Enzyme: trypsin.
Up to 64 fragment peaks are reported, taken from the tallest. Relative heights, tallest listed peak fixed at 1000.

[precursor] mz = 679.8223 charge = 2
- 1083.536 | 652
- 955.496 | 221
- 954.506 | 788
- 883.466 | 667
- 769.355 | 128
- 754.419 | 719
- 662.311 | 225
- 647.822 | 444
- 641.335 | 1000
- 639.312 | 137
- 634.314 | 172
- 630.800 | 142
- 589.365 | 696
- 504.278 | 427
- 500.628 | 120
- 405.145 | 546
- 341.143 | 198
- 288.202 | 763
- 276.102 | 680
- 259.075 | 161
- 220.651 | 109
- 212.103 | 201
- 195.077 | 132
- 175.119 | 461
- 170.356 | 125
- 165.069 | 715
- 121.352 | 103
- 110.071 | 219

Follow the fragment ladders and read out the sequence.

At charge 2+, a precursor m/z of 679.8223 gives a neutral mass of 1357.630 Da.

y ladder, read from the C-terminal end, beginning with water plus a proton (19.018):
y1 175.119: +156.101 = R
y2 288.202: +113.083 = L/I
y4 504.278: +216.076 = a gap consistent with D + T, or E + S
y5 641.335: +137.057 = H
y6 754.419: +113.084 = L/I
y7 883.466: +129.047 = E
y8 954.506: +71.040 = A
y9 1083.536: +129.030 = E
End of the y ladder to MH+: 275.10 = a gap consistent with M(+15.99) + Q

b ions, from the N-terminus, starting at a proton (1.007):
b2 276.102: +275.095 = a gap consistent with M(+15.99) + Q
b3 405.145: +129.043 = E

Result: <gap 275.095>EAELH<gap 216.076>LR, incomplete where a mass is shown. I and L are not distinguished.

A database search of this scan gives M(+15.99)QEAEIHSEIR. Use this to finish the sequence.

275.095 Da is M(+15.99)Q, whose residues add up to 275.094.
216.076 Da is SE, whose residues add up to 216.075.
Calculated mass 1357.630 Da; observed 1357.630 Da.

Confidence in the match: very high
Peak labels: y1 = 175.119; y2 = 288.202; y4 = 504.278; y5 = 641.335; y6 = 754.419; y7 = 883.466; y8 = 954.506; y9 = 1083.536; b2 = 276.102; b3 = 405.145; b2-CH4SO = 212.103; b2-NH3 = 259.075; b3-CH4SO = 341.143; p-CH4SO^2 = 647.822; imm(H) = 110.071